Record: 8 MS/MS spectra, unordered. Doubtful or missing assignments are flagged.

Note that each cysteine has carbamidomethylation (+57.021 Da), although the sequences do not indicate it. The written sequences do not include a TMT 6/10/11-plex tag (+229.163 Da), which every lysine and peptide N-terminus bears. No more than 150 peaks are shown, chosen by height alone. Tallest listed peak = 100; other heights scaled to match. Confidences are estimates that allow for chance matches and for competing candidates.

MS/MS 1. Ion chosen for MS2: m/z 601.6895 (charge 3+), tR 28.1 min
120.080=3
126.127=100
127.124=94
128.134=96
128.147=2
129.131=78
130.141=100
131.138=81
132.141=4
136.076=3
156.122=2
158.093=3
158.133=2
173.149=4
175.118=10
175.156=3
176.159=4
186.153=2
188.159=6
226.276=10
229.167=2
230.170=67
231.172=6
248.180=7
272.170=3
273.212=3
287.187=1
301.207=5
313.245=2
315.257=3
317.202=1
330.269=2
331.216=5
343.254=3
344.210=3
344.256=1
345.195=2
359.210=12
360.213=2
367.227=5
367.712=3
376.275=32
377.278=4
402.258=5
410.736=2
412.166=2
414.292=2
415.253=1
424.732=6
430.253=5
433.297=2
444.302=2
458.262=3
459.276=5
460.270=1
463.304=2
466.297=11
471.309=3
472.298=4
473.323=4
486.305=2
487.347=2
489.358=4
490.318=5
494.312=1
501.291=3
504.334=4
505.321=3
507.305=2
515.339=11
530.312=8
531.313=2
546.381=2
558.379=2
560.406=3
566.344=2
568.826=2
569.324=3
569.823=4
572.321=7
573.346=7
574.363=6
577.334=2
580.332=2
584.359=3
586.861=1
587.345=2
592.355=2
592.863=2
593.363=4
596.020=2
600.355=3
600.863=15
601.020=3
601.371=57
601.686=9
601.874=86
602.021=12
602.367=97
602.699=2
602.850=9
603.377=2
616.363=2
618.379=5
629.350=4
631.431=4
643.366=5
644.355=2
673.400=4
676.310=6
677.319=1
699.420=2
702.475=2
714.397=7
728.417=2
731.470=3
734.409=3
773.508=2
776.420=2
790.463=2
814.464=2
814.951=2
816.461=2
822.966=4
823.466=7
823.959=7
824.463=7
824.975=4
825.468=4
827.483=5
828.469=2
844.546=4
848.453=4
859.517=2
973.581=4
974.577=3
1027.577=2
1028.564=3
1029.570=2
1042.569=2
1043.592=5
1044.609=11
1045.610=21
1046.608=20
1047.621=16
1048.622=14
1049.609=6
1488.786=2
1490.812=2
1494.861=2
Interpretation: NNPTKEDLGK
Chance of being right: 65%
Interpreted peaks:
y1	376.275
y2	433.297
y3	546.381
y5	790.463
y6++	574.363
y8++	673.400
b1	344.210
b2	458.262
b5++	507.305
b7++	629.350
b9++	714.397
y7-NH3++	616.363
a2	430.253
prec-NH3+++	596.020
prec+++	601.686
cleaved tag	230.170
reporter	126.127
reporter	127.124
reporter	128.134
reporter	129.131
reporter	130.141
reporter	131.138
reporter isotope	132.141
cleaved tag isotope	231.172
y1 isotope	377.278
prec+++ isotope	602.021

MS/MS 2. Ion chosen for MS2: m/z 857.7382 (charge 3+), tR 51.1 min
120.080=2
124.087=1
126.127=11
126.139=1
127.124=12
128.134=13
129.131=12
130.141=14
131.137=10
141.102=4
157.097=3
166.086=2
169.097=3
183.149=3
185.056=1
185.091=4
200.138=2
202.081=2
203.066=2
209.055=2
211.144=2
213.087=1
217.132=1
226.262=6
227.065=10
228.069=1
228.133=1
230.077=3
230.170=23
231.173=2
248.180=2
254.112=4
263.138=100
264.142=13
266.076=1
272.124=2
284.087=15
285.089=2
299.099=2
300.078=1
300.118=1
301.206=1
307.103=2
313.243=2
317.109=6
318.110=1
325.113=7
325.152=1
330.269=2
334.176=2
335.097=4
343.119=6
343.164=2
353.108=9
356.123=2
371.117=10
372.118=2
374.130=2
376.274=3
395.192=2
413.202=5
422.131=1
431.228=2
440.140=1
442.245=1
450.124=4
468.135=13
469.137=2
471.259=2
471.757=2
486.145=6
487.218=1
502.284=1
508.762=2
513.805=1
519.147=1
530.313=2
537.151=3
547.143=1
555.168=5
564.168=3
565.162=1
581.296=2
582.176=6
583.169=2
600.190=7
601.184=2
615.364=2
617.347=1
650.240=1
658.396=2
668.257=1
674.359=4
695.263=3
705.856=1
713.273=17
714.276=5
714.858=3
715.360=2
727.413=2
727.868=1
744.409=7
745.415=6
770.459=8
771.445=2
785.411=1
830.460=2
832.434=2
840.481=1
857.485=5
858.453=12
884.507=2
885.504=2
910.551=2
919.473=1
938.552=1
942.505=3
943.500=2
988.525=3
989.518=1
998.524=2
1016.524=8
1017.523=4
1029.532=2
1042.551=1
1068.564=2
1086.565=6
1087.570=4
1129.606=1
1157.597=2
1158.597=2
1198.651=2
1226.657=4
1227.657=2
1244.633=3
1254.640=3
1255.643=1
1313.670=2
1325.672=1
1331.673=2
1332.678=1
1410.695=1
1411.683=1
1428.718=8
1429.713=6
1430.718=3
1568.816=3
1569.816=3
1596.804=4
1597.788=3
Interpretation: unassigned

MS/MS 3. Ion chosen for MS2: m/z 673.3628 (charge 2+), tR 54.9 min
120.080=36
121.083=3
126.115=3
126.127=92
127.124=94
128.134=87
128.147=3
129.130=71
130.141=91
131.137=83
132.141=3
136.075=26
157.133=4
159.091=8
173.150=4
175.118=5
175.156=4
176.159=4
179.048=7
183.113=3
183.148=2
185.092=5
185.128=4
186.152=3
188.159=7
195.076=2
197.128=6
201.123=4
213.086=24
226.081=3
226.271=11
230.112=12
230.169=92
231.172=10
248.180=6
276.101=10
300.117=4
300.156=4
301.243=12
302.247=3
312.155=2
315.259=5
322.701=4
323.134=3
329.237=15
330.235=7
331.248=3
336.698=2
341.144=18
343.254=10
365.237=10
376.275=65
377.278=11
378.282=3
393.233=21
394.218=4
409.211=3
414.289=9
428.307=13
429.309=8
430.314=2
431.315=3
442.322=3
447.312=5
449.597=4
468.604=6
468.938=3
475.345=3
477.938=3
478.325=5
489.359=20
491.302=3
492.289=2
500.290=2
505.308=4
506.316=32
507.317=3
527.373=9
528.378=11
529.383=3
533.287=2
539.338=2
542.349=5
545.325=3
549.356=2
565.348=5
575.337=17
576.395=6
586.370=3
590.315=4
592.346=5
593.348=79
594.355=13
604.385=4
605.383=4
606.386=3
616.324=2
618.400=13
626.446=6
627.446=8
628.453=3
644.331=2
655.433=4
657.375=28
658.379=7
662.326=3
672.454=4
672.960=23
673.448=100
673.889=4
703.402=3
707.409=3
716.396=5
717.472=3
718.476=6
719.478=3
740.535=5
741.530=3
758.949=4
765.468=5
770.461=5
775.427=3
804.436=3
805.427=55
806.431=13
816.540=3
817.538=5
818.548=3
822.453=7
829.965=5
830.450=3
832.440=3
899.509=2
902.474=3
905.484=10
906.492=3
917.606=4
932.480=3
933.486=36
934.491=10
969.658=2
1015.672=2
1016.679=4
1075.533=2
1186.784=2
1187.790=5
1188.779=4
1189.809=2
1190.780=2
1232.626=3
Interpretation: unassigned

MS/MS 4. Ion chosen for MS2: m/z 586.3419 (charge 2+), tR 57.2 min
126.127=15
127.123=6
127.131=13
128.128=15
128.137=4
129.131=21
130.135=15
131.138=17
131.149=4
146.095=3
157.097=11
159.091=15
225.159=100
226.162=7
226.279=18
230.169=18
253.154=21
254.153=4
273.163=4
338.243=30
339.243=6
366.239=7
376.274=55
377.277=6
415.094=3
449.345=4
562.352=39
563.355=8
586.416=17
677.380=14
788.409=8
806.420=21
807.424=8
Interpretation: no reliable match

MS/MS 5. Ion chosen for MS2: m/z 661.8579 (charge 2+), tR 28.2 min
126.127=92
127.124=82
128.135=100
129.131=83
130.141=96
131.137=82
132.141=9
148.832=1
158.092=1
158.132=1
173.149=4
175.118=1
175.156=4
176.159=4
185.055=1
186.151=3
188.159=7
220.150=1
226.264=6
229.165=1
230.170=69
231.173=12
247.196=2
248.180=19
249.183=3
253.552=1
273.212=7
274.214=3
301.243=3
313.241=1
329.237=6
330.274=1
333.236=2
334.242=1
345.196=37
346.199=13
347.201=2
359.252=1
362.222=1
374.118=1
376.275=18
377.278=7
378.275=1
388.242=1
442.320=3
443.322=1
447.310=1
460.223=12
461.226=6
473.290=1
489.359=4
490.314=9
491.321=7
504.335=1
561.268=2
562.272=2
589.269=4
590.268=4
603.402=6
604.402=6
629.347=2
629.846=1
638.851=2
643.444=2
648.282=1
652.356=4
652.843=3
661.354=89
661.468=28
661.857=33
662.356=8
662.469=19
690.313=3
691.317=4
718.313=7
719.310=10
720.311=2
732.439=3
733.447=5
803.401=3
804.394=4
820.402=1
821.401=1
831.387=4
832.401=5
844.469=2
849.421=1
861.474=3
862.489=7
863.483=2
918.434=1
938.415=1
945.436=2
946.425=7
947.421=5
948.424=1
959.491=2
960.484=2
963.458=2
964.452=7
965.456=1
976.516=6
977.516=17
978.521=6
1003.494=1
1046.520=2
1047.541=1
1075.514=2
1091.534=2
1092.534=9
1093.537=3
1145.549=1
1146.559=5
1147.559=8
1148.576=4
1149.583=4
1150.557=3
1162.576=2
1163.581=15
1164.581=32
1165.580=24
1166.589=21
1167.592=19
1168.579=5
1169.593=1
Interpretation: not identified

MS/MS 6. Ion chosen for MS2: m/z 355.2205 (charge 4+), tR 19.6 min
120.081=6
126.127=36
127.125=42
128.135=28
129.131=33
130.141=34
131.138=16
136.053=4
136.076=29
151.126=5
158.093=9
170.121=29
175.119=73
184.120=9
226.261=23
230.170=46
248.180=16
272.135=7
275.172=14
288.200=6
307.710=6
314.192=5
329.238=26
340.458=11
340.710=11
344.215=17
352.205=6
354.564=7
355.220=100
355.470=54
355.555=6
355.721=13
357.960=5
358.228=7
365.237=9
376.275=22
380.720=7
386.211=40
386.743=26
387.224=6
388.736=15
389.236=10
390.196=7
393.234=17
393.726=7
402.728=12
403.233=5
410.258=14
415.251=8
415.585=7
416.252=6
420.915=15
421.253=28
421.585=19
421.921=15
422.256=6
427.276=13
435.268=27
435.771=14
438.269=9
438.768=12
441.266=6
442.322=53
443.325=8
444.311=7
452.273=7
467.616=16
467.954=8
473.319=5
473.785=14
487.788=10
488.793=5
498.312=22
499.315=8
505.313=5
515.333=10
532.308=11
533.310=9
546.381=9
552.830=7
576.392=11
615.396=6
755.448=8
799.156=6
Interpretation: no reliable match

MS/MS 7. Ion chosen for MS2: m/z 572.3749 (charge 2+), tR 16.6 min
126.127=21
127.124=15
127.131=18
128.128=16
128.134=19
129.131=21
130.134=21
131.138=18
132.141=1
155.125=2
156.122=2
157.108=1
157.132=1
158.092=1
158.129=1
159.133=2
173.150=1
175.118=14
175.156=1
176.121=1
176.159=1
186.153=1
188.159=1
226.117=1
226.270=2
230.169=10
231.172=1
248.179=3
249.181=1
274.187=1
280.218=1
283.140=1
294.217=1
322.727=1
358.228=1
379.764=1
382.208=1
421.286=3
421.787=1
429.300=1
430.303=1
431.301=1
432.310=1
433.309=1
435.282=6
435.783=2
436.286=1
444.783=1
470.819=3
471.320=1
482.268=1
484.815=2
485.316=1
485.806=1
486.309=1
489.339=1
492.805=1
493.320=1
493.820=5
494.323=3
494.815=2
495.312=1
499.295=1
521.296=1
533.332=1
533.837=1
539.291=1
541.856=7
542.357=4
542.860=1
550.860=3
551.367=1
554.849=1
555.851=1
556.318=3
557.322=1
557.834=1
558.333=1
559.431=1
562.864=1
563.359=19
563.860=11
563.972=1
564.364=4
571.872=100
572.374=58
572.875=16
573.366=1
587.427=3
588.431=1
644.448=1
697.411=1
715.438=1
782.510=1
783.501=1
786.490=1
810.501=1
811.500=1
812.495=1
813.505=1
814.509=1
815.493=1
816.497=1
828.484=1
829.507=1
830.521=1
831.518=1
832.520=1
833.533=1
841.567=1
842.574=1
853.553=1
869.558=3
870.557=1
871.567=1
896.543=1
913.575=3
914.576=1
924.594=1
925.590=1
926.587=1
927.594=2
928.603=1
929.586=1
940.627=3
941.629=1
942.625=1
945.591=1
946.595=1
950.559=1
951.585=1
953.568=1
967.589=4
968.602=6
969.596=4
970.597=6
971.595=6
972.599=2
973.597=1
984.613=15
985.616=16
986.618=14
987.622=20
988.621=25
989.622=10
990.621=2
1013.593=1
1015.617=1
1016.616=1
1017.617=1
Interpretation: not identified

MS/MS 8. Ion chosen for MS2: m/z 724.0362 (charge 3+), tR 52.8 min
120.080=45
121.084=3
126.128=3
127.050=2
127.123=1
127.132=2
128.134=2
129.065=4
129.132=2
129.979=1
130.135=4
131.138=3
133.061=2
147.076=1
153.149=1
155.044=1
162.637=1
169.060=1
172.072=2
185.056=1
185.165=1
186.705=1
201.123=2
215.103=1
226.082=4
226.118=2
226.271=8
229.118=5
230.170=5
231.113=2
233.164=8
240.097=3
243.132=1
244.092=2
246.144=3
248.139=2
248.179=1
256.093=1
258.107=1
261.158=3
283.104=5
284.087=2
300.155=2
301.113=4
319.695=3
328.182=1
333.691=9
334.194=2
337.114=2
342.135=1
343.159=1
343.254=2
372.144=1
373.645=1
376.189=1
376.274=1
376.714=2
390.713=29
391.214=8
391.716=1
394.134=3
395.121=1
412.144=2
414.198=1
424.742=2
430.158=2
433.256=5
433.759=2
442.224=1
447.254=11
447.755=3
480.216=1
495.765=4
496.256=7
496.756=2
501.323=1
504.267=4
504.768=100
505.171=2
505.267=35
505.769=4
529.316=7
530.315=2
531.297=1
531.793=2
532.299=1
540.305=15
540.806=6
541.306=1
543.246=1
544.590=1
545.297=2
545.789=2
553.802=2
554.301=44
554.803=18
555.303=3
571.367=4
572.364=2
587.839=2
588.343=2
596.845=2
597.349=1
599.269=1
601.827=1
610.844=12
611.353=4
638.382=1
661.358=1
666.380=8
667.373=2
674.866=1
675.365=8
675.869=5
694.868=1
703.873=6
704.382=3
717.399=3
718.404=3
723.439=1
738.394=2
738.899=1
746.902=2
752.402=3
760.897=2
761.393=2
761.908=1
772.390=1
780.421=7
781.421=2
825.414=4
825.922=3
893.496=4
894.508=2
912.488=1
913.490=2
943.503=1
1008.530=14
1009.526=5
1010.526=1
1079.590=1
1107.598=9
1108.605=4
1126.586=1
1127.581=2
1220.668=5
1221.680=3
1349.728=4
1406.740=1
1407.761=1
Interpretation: not identified

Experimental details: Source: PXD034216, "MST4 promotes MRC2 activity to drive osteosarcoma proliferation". Derived from Homo sapiens. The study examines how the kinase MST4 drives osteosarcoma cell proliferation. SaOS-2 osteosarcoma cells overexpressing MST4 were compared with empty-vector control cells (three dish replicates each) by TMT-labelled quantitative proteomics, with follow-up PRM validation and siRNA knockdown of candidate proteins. Conditions of this sample: strain: SaOS-2; material: osteosarcoma cells; tmt mix: MST4 overexpression and empty vector control, three replicates each. Cleaved with trypsin. Fragment spectra were generated by HCD and measured on Orbitrap Fusion.